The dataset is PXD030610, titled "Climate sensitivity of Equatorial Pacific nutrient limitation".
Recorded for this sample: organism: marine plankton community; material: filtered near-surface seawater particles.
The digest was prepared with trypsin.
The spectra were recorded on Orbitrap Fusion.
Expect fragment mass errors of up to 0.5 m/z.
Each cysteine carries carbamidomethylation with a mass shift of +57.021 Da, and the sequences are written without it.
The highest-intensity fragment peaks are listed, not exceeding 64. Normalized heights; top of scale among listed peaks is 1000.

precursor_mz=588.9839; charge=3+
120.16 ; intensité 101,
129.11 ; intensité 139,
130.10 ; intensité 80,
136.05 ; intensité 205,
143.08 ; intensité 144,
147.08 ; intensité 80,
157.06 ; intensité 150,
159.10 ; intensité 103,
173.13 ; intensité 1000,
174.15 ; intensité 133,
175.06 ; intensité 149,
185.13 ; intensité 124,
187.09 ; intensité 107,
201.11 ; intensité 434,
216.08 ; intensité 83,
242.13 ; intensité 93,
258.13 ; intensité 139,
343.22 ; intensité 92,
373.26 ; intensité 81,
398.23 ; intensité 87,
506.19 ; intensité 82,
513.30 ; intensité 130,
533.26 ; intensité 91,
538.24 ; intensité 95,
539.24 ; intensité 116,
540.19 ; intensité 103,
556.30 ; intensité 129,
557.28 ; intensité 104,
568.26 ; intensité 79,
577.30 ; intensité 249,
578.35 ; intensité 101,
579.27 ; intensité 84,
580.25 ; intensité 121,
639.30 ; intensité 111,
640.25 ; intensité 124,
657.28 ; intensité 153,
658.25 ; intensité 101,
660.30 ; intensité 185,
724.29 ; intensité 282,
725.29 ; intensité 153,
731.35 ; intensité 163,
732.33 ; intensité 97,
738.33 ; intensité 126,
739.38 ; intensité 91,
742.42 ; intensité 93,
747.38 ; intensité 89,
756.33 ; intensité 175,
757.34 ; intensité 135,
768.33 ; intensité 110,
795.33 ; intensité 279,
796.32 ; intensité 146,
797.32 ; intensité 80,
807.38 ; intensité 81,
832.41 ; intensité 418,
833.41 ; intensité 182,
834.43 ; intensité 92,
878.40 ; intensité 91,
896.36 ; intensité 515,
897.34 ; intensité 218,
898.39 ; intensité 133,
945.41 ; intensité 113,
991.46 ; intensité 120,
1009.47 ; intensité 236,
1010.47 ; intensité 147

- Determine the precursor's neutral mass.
  1763.930 Da, calculated as (m/z − 1.00728) × 3.

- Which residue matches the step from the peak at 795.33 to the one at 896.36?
  Spacing 101.03 -> threonine (T), residue mass 101.05.

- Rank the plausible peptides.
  {"TVGLATNVLTAM(ox)GM(ox)VVR": 0.98}

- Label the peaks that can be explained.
  y1 (175.06), y3 (373.26), y3(2+) (187.09), y5 (577.30), y6 (724.29), y7 (795.33), y7(2+) (398.23), y8 (896.36), y9 (1009.47), y16(2+) (832.41), b2 (201.11), b3 (258.13), b7 (657.28), b8 (756.33), y1-18 (157.06), b7-18 (639.30), b7-17 (640.25), b8-18 (738.33), a2 (173.13), a4 (343.22), y5 isotope (578.35), y6 isotope (725.29), y7 isotope (796.32), y8 isotope (897.34), y9 isotope (1010.47)

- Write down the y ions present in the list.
  y1, y3, y5, y6, y7, y8, y9 and y16.

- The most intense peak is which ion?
  m/z 173.13 is a2: the first 2 residues (TV), charge 1+, minus CO.